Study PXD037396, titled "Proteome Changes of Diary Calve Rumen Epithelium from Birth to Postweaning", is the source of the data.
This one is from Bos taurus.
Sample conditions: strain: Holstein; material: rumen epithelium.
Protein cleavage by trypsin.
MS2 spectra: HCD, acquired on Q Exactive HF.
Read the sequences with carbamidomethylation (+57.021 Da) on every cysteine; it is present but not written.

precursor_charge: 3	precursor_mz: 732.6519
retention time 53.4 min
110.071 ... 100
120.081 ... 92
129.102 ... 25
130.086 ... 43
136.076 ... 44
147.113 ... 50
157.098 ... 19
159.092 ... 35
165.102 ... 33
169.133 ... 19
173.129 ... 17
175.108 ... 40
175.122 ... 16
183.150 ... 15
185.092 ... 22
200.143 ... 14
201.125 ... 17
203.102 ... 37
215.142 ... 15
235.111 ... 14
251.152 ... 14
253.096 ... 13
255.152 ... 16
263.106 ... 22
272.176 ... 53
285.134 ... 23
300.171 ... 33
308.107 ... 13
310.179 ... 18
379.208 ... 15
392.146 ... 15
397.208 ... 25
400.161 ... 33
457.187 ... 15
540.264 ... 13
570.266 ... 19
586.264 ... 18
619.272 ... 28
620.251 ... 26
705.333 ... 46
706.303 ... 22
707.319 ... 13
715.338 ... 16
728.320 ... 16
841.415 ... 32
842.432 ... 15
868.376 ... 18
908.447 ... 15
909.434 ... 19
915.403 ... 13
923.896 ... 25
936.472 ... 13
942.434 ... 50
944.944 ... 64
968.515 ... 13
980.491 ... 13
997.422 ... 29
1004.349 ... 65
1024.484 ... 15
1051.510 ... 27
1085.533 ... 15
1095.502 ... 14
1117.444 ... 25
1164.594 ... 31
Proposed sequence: TTFDEAMADLHTLSEDSYK with a sodium ion in place of a proton (+21.982 Da); the site is not settled
Conf.: probable, 90%
Not ruled out: none found
From protein: 14-3-3 protein sigma (SFN, Q0VC36)
Organism: Bos taurus
Neutral mass: 2194.934 Da
Fragment ions: Imm-H 110.07, Imm-F 120.08, y1-H2O 129.10, y1-NH3 130.09, Imm-Y 136.08, y1 147.11, internal-LS-CO 173.13, a2 175.11, b2-H2O 185.09, internal-LS 201.13, b2 203.10, y2 310.18, internal-FDE 392.15, y3 397.21, y9^2+ 540.26, y6 728.32, y16^2+ 923.90, y8 942.43, y17^2+ 997.42, b9 1004.35, b10 1117.44